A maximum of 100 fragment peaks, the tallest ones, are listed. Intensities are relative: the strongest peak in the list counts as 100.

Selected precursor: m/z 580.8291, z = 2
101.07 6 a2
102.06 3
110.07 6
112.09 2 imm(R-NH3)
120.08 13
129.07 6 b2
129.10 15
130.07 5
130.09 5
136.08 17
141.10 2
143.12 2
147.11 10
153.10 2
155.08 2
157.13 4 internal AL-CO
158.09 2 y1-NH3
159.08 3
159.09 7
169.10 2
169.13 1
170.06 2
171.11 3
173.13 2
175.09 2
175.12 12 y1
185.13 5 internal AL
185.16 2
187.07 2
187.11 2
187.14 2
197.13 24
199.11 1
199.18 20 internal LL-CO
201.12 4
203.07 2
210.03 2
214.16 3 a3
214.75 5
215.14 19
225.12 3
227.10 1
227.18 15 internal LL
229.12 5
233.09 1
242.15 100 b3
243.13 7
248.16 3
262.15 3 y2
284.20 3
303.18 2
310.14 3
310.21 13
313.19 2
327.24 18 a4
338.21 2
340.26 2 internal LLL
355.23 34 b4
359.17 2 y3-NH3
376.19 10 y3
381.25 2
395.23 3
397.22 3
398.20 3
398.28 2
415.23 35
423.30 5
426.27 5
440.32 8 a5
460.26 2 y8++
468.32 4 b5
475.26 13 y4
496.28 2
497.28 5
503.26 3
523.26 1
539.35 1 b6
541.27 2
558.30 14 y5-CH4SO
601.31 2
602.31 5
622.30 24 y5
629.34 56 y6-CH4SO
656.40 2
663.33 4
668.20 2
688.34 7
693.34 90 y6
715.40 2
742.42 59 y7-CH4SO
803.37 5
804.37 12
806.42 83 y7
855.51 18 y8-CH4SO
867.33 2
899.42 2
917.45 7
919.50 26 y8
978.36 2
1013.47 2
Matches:
#1 GALLLAM(+15.99)VNSR | 99%
Modified residues: oxidation on M7
Formula: C49H89N15O15S
Mass error: +4.6 ppm
Backbone bonds with an ion: 9 of 10
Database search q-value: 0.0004

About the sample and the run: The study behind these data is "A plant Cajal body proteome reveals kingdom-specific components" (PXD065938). Sample from Nicotiana benthamiana. Sample details: material: leaf; extract: streptavidin-enriched biotinylated proteins; treatment: biotin labelling; method: Q Exactive HF, top7; pooled peak list. Protease for the digest: trypsin. Peaks come from MaxQuant's processed lists, in which most multiply charged fragments are given as 1+.